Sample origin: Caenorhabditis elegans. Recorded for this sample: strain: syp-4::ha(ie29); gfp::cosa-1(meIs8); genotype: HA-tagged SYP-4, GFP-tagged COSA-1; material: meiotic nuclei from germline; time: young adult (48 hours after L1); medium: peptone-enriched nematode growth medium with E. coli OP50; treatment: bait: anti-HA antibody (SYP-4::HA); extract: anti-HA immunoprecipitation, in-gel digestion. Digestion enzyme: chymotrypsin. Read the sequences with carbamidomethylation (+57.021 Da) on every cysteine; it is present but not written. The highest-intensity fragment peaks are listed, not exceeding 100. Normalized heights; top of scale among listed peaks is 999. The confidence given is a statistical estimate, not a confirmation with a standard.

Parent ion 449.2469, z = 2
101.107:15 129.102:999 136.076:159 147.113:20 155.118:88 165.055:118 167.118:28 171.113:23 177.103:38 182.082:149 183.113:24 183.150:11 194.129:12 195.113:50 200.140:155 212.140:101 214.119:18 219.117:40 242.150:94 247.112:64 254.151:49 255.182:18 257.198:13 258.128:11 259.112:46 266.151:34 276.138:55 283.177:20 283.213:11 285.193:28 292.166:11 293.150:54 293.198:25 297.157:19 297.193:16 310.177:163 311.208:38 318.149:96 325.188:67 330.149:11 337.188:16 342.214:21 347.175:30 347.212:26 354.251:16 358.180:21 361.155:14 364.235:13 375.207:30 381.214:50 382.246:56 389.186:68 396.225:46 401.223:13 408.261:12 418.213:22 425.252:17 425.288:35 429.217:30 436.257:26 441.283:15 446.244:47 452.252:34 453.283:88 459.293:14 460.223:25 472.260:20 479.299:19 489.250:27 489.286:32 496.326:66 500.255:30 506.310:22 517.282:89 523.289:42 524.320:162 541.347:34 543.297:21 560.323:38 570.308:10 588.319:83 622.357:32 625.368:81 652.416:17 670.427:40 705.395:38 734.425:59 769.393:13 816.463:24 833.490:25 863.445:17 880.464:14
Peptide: KM[Oxidation]VAAAKY [99%]
Chemical formula: C40H68N10O11S
Calculated monoisotopic mass: 896.4790 Da
Precursor error: +0.3 ppm
Intensity explained: 43%
Bonds covered: 7 of 7
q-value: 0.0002
Protein match: F-ATPase gamma subunit (CELE_Y69A2AR.18, Q95XJ0)
Protein positions: 49-56
Neutral mass: 896.479 Da
Peptide ends: one end was not made by the enzyme
Residues the ladder does not order: none
Assignments: 182.082 (y1); 310.177 (y2); 381.214 (y3); 452.252 (y4); 523.289 (y5); 622.357 (y6); 769.393 (y7); 276.138 (b2); 375.207 (b3); 446.244 (b4); 517.282 (b5); 588.319 (b6); 292.166 (y2-H2O); 293.150 (y2-NH3); 705.395 (y7-CH4SO); 212.140 (b2-CH4SO); 258.128 (b2-H2O); 259.112 (b2-NH3); 311.208 (b3-CH4SO); 358.180 (b3-NH3); 382.246 (b4-CH4SO); 429.217 (b4-NH3); 453.283 (b5-CH4SO); 500.255 (b5-NH3); 524.320 (b6-CH4SO); 570.308 (b6-H2O); 652.416 (b7-CH4SO); 101.107 (a1); 347.212 (a3); 489.286 (a5); 560.323 (a6); 214.119 (internal AAA); 242.150 (internal VAA); 318.149 (internal M[Oxidation]VA); 342.214 (internal AAAK); 389.186 (internal M[Oxidation]VAA); 136.076 (Imm-Y)